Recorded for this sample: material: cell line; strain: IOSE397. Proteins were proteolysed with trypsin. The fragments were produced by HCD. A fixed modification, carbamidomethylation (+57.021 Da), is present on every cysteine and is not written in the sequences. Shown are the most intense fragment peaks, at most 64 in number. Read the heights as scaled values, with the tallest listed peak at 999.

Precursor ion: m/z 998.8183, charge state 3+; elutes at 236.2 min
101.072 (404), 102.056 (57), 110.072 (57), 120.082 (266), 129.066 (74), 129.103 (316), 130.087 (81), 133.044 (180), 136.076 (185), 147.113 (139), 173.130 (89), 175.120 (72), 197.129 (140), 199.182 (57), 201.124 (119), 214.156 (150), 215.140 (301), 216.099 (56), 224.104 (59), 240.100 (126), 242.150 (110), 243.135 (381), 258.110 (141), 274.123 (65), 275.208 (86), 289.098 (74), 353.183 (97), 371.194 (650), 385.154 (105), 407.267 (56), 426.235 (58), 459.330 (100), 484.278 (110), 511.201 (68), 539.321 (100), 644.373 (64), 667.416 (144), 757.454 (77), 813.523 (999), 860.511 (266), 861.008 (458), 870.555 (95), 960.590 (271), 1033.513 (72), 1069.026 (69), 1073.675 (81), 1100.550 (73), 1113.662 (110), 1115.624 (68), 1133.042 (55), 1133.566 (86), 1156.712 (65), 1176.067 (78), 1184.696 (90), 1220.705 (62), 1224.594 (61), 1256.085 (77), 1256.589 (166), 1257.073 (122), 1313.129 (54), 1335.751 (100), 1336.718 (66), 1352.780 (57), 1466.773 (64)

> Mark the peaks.
y1 = 147.113; y2 = 275.208; y4 = 459.330; y8 = 813.523; y8(2+) = 407.267; y9 = 960.590; y10 = 1073.675; y11 = 1220.705; y13 = 1466.773; y21(2+) = 1176.067; y22(2+) = 1256.085; b2 = 243.135; b3 = 371.194; b4 = 484.278; y1-H2O = 129.103; y1-NH3 = 130.087; y11-CH4SO = 1156.712; b3-H2O = 353.183; a2 = 215.140; internal GA = 129.066; internal SI-CO = 173.130; internal SI = 201.124; internal QL-CO = 214.156; internal SGA = 216.099; internal EQ-H2O = 240.100; internal QL = 242.150; internal EQ = 258.110; internal LC = 274.123; internal CQ = 289.098; internal PGSIA = 426.235; internal PGSIAL = 539.321; imm. Q = 101.072; imm. E = 102.056; imm. F = 120.082; imm. C(cam) = 133.044; imm. Y = 136.076; y22(2+) M+1 = 1256.589

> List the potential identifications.
IEQLCSGAAYCQFMDM[+15.9949]LFPGSIALKK [confident]